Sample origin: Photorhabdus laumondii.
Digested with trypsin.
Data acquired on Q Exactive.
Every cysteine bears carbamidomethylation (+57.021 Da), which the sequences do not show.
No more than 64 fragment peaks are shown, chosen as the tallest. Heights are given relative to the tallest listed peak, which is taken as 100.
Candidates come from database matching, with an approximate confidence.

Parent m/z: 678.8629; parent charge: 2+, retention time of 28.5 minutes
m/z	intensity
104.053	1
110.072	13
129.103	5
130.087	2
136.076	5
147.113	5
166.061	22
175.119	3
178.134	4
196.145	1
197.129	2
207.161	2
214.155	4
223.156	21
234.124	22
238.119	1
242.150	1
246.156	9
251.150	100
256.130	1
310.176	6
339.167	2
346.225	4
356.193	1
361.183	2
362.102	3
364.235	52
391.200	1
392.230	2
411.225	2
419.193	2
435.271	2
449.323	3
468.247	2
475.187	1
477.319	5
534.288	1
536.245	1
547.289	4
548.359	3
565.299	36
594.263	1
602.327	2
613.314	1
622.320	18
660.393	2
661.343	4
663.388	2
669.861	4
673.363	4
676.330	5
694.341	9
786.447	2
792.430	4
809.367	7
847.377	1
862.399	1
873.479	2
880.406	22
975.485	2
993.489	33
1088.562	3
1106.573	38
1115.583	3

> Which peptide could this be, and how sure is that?
1. LHLIADEPGTYK, firm

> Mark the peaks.
110.072 immonium H, 129.103 y1-H2O, 130.087 y1-NH3, 136.076 immonium Y, 147.113 y1, 223.156 a2, 238.119 int PGT-H2O, 251.150 b2, 256.130 int PGT, 310.176 y2, 346.225 b3-H2O, 364.235 b3, 411.225 y3, 419.193 int PGTY, 435.271 int HLIA, 449.323 a4, 468.247 y4, 477.319 b4, 547.289 y5-H2O, 548.359 b5, 565.299 y5, 613.314 y11-H2O^2, 622.320 y11^2, 663.388 b6, 669.861 parent-H2O^2, 676.330 y6-H2O, 694.341 y6, 792.430 b7, 809.367 y7, 862.399 y8-H2O, 880.406 y8, 975.485 y9-H2O, 993.489 y9, 1088.562 y10-H2O, 1106.573 y10

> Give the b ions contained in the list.
b2, b3, b4, b5, b6 and b7.

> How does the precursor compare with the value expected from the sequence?
With a calculated m/z of 678.8615, the error comes to +2.0 ppm.

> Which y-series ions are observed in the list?
y1, y2, y3, y4, y5, y6, y7, y8, y9, y10 and y11.